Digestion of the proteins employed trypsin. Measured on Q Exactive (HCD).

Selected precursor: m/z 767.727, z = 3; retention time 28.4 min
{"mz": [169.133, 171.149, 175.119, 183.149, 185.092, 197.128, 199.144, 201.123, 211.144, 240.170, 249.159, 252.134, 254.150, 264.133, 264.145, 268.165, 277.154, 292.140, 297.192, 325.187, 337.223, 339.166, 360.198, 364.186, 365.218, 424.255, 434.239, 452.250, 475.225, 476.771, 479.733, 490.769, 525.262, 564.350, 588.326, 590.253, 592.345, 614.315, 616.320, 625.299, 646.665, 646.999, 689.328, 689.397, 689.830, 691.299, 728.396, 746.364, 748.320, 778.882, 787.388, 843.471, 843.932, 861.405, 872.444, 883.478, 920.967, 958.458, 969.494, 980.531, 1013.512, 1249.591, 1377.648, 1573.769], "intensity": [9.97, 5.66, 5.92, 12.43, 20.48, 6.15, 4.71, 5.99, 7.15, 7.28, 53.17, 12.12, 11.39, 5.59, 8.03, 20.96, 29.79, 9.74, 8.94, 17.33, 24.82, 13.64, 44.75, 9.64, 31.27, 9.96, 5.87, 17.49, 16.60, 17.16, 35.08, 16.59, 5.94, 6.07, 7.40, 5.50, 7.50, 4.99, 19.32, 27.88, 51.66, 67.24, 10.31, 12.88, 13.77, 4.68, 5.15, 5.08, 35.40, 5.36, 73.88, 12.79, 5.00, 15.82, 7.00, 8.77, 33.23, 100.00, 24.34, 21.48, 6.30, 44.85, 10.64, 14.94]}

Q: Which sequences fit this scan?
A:
#1 YLSPPGLPVGAPGHPLGTDDQGR [almost certain, 99%]

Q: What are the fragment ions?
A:
169.133,int. PV-CO
175.119,y1+
183.149,int. LP-CO
185.092,int. SP
197.128,int. PV
201.123,int. LS
211.144,int. LP
249.159,a2+
252.134,int. PPG
254.150,int. PVG
268.165,int. PGL
277.154,b2+
292.140,int. PGH
325.187,int. PVGA
339.166,int. SPPG
360.198,y3+
364.186,b3+
365.218,int. PPGL
475.225,y4+
479.733,y9++
590.253,y5+
625.299,y12++
646.665,y20+++
646.999,y20+++ isotope
689.328,y14++
689.830,y14++ isotope
691.299,y6+
728.396,b7+
748.320,y7+
778.882,y16-NH3++
787.388,y16++
843.932,y17++
861.405,y8+
872.444,y18++
920.967,y19++
958.458,y9+
969.494,y20++
1249.591,y12+
1377.648,y14+
1573.769,y16+